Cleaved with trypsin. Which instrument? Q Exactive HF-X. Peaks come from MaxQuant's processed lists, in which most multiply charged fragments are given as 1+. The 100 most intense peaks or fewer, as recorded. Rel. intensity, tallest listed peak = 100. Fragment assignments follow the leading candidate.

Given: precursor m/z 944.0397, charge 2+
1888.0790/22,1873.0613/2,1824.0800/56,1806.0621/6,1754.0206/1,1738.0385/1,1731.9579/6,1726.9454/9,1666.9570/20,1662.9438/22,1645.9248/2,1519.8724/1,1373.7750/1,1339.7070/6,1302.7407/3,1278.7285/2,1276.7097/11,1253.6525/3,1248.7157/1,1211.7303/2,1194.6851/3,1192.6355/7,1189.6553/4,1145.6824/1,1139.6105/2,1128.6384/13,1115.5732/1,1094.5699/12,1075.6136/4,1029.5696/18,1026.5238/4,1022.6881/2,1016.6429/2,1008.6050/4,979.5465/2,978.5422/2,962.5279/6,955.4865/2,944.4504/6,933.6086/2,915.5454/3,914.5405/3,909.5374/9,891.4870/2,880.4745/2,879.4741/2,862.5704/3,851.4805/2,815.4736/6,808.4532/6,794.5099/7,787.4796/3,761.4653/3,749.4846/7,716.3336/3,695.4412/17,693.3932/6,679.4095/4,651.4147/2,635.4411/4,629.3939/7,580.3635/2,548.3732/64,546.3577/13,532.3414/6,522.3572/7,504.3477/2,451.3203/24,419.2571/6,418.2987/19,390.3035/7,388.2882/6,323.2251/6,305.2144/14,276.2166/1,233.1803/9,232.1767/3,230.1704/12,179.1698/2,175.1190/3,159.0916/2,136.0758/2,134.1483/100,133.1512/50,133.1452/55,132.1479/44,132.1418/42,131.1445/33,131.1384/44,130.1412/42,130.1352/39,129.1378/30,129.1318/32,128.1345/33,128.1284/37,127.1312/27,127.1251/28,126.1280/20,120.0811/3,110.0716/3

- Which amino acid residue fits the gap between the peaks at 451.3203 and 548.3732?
  The step is 97.0529; proline (P) has residue mass 97.0528 and matches it.

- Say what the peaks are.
  y1 +K[TMTpro] 451.3203 | y2 +P 548.3732 | y3 +F 695.4412 | y4 +V 794.5099 | y5 +D 909.5374 | y6 +V 1008.6050 | y7 +W 1194.6851 | b1 +[TMTpro]-L 418.2987 | b2 +Q 546.3577 | b3 +M[Oxidation] 693.3932 | b4 +W 879.4741 | b5 +V 978.5422 | b7 +DV 1192.6355 | b8 +F 1339.7070 | b3-CH4SO 629.3939 | b4-CH4SO 815.4736 | b5-CH4SO 914.5405 | b6-CH4SO 1029.5696 | b7-CH4SO 1128.6384 | a1 390.3035 | a4 851.4805 | Imm-F 120.0811 | Imm-W 159.0916 | tag ion 305.2144 | tag reporter 126.1280 | tag reporter 127.1251 | tag reporter 127.1312 | tag reporter 128.1284 | tag reporter 128.1345 | tag reporter 129.1318 | tag reporter 129.1378 | tag reporter 130.1352 | tag reporter 130.1412 | tag reporter 131.1384 | tag reporter 131.1445 | tag reporter 132.1418 | tag reporter 132.1479 | tag reporter 133.1452 | tag reporter 133.1512 | tag reporter 134.1483 | b4 isotope 880.4745 | b5-CH4SO isotope 915.5454 | b5 isotope 979.5465

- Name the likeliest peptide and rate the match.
  - [TMTpro]-LQM[Oxidation]WVDVFPK[TMTpro]: confident

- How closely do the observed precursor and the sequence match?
  m/z calculated: 944.0383. Resulting error: +1.4 ppm.